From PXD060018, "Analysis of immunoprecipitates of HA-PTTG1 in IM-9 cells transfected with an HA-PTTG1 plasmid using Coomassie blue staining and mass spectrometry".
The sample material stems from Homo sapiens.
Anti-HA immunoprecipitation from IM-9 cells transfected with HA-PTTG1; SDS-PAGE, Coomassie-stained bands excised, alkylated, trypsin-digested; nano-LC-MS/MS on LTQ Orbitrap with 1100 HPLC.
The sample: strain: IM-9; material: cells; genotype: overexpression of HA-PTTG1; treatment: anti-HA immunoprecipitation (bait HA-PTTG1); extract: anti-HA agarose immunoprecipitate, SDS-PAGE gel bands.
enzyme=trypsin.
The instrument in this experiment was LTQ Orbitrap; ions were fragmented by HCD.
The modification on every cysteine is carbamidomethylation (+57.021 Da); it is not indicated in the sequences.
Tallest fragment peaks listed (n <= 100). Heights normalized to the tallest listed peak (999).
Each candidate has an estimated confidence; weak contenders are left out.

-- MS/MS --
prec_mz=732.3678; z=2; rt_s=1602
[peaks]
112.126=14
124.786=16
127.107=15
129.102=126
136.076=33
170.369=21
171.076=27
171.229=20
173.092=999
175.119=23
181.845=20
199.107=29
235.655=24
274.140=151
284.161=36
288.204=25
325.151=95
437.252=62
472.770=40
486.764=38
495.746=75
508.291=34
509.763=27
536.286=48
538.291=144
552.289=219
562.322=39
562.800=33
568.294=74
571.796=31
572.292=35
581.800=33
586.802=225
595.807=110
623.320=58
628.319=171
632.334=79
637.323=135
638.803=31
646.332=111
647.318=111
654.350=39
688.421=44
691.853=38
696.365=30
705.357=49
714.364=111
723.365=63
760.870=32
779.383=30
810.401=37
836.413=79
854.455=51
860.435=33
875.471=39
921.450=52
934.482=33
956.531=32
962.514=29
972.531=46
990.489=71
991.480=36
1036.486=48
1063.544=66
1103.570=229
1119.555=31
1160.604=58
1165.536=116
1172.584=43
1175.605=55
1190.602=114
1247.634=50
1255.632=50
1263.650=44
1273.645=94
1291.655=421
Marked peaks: {"173.092": "y2", "199.107": "internal-TP", "274.140": "y3", "437.252": "internal-PGGPK", "495.746": "b12++", "552.289": "b13++", "568.294": "b6", "586.802": "b14-H2O++", "595.807": "b14++", "637.323": "b15-H2O++", "646.332": "b15++", "723.365": "p-H2O++", "779.383": "b9", "836.413": "b10", "990.489": "b12", "1103.570": "b13", "1160.604": "y14-H2O", "1172.584": "b14-H2O", "1190.602": "b14", "1263.650": "a15", "1273.645": "b15-H2O", "1291.655": "b15"}
Leading candidate: MPGGPKPGGGPGLSTPG (confidence 85%); else anything else (confidence 15%)
Formula: C63H102N18O20S | Precursor error: -1.9 ppm | Matched intensity: 57% | Backbone bonds with an ion: 7 of 16 | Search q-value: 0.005 | Protein's organism: Homo sapiens | Neutral mass: 1462.721 Da | Order not fixed by the main ion series: M1-K6, P7-G9, P11-G12, P16-G17